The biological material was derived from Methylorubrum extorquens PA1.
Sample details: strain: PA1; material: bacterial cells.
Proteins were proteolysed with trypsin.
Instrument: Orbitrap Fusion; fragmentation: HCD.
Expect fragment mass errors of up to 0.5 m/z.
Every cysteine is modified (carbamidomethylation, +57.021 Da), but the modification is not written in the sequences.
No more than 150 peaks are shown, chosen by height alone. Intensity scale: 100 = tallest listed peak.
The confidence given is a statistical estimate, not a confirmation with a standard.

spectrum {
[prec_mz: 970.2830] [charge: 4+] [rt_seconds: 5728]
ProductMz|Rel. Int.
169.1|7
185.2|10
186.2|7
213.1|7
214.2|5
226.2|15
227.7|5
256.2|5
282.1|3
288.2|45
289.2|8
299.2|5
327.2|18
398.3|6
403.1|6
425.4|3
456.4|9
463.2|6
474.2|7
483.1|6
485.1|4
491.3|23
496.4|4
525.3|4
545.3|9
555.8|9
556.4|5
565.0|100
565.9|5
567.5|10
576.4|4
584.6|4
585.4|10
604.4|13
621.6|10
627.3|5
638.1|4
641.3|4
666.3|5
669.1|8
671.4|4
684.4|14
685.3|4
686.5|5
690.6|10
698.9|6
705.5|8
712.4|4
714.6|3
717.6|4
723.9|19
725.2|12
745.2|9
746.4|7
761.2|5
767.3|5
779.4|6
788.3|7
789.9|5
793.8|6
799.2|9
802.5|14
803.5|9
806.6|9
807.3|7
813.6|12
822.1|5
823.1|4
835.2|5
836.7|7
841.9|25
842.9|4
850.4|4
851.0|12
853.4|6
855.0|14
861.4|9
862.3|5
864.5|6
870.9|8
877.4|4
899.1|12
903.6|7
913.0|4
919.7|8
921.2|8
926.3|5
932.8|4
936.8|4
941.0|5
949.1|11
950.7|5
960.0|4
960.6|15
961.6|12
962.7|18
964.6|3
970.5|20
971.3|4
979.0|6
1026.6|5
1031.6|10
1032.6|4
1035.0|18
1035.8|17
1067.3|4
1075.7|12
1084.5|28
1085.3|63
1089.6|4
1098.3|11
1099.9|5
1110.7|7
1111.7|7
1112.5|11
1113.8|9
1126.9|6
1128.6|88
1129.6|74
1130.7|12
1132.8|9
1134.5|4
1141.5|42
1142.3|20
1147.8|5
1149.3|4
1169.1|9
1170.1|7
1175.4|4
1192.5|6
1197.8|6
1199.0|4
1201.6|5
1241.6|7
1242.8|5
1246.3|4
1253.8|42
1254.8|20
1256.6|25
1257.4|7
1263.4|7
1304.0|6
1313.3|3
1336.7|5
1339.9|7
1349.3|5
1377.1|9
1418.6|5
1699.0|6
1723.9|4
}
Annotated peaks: y2 +IR (288.2); y4 +AD (474.2); y5 +A (545.3); y8 +GSL (802.5); y9 +T (903.6); y10 +G (960.6); y11 +A (1031.6); y12 +P (1128.6); y12²⁺ (565.0); y13²⁺ +I (621.6); y20²⁺ (962.7); y23²⁺ +LKE (1147.8); b2 +VL (213.1); b6 (585.4); b7 +V (684.4); b20²⁺ (1035.0); b20³⁺ (690.6); b21²⁺ +V (1084.5); b22²⁺ +I (1141.5); y4-H2O (456.4); b21-H2O²⁺ (1075.7); b25-H2O²⁺ (1253.8); a2 (185.2); b7 M+1 (685.3); y8 M+1 (803.5); y11 M+1 (1032.6); y12 M+1 (1129.6)
Possible identities:
* VLTEAAVN(deam)GKVDTLDGLKENVIVGSLIPAGTGSLAADIR [uncertain]
* VLTEAAVNGKVDTLDGLKEN(deam)VIVGSLIPAGTGSLAADIR [outside chance]